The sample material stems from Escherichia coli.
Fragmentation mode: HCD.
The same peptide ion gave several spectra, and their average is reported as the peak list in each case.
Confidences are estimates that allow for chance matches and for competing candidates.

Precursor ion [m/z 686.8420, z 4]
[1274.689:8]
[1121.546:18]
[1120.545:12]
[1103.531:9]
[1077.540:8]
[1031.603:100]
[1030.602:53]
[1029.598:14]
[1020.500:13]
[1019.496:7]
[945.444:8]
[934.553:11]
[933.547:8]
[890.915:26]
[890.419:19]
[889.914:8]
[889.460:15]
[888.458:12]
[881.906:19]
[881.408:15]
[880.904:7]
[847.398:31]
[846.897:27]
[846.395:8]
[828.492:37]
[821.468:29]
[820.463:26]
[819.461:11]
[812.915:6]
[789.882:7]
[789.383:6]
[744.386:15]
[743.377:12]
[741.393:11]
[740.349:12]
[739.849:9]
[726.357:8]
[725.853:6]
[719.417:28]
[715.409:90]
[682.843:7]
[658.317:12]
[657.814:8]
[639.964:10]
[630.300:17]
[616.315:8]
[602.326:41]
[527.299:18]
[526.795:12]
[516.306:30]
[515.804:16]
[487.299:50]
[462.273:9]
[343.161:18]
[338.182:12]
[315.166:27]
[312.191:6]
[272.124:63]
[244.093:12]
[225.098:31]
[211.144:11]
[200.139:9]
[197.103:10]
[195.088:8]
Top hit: N[+0.9840]LEREVFMTHGYVDSHIIDQALR
P(correct): 99%
Close rivals: none close
Mods: deamidation on N1
Calculated mass: 2743.3388 Da
Taxon: Escherichia coli
Marked peaks:
[1274.689:8] (n/a)
[1121.546:18] (b9)
[1120.545:12] (b19-H2O++)
[1103.531:9] (b9-H2O)
[1077.540:8] (n/a)
[1031.603:100] (n/a)
[1030.602:53] (n/a)
[1029.598:14] (n/a)
[1020.500:13] (b8)
[1019.496:7] (n/a)
[945.444:8] (n/a)
[934.553:11] (n/a)
[933.547:8] (n/a)
[890.915:26] (b15++ M+1)
[890.419:19] (b15++)
[889.914:8] (n/a)
[889.460:15] (b7)
[888.458:12] (n/a)
[881.906:19] (b15-NH3++)
[881.408:15] (b15-H2O++)
[880.904:7] (n/a)
[847.398:31] (b14++ M+1)
[846.897:27] (b14++)
[846.395:8] (n/a)
[828.492:37] (y7)
[821.468:29] (n/a)
[820.463:26] (n/a)
[819.461:11] (n/a)
[812.915:6] (n/a)
[789.882:7] (b13++ M+1)
[789.383:6] (b13++)
[744.386:15] (y19+++)
[743.377:12] (n/a)
[741.393:11] (n/a)
[740.349:12] (b12++ M+1)
[739.849:9] (b12++)
[726.357:8] (n/a)
[725.853:6] (n/a)
[719.417:28] (n/a)
[715.409:90] (y6)
[682.843:7] (n/a)
[658.317:12] (b11++)
[657.814:8] (n/a)
[639.964:10] (n/a)
[630.300:17] (n/a)
[616.315:8] (n/a)
[602.326:41] (y5)
[527.299:18] (n/a)
[526.795:12] (y9++)
[516.306:30] (n/a)
[515.804:16] (n/a)
[487.299:50] (y4)
[462.273:9] (n/a)
[343.161:18] (n/a)
[338.182:12] (int SHI)
[315.166:27] (n/a)
[312.191:6] (n/a)
[272.124:63] (n/a)
[244.093:12] (n/a)
[225.098:31] (n/a)
[211.144:11] (n/a)
[200.139:9] (n/a)
[197.103:10] (n/a)
[195.088:8] (n/a)